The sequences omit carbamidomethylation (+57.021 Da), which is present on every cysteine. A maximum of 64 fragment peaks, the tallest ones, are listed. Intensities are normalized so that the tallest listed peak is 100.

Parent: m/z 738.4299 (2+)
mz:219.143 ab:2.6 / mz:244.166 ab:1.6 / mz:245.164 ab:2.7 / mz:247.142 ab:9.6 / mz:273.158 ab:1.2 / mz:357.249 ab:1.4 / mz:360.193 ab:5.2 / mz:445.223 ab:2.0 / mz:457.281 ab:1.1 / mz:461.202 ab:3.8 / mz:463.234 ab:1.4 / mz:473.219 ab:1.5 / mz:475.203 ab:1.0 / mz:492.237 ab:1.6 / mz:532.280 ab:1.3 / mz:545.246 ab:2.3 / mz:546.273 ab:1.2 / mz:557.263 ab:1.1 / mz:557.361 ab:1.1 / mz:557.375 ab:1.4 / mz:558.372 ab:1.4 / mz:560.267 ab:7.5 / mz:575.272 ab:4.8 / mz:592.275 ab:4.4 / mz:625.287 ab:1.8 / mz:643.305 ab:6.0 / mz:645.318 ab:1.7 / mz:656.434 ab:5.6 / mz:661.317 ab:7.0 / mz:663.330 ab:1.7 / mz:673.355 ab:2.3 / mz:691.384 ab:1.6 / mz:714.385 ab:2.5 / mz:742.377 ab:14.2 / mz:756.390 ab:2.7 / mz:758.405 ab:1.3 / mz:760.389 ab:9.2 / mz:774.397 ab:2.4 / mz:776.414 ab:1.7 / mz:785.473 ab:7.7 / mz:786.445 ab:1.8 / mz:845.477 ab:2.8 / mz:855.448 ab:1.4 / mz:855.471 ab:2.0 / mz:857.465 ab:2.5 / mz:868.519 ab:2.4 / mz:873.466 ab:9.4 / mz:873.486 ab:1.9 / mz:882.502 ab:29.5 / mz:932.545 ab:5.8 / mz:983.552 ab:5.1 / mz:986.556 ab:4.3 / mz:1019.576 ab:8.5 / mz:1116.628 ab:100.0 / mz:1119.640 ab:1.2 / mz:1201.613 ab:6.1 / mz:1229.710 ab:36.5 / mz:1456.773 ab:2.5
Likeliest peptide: FVLPSFEVTVIPK
Confidence in the match: almost certain, 99%
Modified residues: none
Explained intensity: 56%
Backbone bonds with an ion: 9 of 12
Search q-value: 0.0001
Order taken from the database: F1-V2, T9-V10, P12-K13
What each peak is: {"1116.628": "y10+", "1229.710": "y11+", "247.142": "b2+", "1019.576": "y9+", "785.473": "y7+", "560.267": "internal-PSFEV", "661.317": "internal-PSFEVT", "932.545": "y8+", "656.434": "y6+", "461.202": "internal-PSFE", "691.384": "b6+", "244.166": "y2+", "357.249": "y3+", "457.281": "b4+", "557.361": "y5+"}

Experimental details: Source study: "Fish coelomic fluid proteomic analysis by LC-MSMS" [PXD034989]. Protease used: trypsin. MS instrument: timsTOF Pro.